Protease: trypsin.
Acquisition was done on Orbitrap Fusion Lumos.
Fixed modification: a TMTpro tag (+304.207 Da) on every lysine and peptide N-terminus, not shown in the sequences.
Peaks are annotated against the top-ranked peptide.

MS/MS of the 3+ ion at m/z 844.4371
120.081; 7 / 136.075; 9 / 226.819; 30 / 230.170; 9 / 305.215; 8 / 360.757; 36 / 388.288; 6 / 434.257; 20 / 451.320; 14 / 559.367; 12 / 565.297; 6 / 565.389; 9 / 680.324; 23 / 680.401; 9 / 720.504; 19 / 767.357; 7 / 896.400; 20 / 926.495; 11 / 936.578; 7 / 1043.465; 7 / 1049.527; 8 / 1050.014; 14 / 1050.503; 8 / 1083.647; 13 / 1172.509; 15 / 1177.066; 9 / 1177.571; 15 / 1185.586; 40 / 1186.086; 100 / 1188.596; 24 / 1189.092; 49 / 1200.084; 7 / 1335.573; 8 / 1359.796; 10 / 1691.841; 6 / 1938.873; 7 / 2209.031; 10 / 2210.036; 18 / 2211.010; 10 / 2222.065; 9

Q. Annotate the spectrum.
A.
451.320  y1 +K
720.504  y3 +LR
360.757  y3++
936.578  y5 +TD
1083.647  y6 +F
1359.796  y8 +YL
680.401  y8++
926.495  y12++
1049.527  y14++ +MD
434.257  b1 +E
565.297  b2 +M
680.324  b3 +D
767.357  b4 +S
896.400  b5 +E
1043.465  b6 +F
1172.509  b7 +E
1335.573  b8 +Y
120.081  imm. F
136.075  imm. Y
305.215  intact tag

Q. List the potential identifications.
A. EMDSEFEYLFTDLRK
How sure: confident, 99%

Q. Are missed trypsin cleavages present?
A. 1 left uncut: after R14.

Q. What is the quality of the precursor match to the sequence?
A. The deviation from the calculated m/z of 844.4376 is -0.6 ppm.